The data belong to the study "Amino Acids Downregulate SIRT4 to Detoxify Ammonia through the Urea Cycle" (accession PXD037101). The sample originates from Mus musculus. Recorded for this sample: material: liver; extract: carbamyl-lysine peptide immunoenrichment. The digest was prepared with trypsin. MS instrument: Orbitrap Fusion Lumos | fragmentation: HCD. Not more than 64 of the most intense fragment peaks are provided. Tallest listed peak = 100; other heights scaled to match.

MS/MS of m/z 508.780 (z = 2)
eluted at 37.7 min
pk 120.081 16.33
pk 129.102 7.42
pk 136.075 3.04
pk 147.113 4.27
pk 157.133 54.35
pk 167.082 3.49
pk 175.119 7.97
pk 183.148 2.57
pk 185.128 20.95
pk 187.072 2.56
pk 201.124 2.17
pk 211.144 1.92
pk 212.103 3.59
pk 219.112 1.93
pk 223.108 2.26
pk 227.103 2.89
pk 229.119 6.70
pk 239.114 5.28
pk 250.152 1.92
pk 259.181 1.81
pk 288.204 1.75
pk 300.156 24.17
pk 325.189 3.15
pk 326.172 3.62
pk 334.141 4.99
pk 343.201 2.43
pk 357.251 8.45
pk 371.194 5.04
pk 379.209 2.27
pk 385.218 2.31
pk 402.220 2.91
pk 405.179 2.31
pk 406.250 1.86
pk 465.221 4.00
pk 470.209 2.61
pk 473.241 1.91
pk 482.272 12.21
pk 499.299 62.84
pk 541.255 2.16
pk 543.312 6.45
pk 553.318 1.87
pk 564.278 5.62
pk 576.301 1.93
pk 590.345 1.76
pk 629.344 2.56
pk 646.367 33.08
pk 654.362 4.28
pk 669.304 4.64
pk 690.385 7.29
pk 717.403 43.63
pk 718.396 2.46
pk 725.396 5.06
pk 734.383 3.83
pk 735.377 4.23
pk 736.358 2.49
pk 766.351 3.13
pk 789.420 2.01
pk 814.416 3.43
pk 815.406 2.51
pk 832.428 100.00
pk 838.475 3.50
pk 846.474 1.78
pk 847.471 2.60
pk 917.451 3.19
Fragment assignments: 175.119 y1+, 646.367 y5+, 717.403 y6+, 832.428 y7+, 185.128 b2+, 300.156 b3+, 371.194 b4+, 385.218 y3-H2O+, 473.241 y4-NH3+, 629.344 y5-NH3+, 814.416 y7-H2O+, 815.406 y7-NH3+, 157.133 a2+, 343.201 a4+, 187.072 int. DA, 201.124 int. SI, 229.119 int. ID
Shortlist:
1. AIDARSIDR (prob. 0.75)
2. anything else (prob. 0.25)
Precursor neutral mass: 1015.545 Da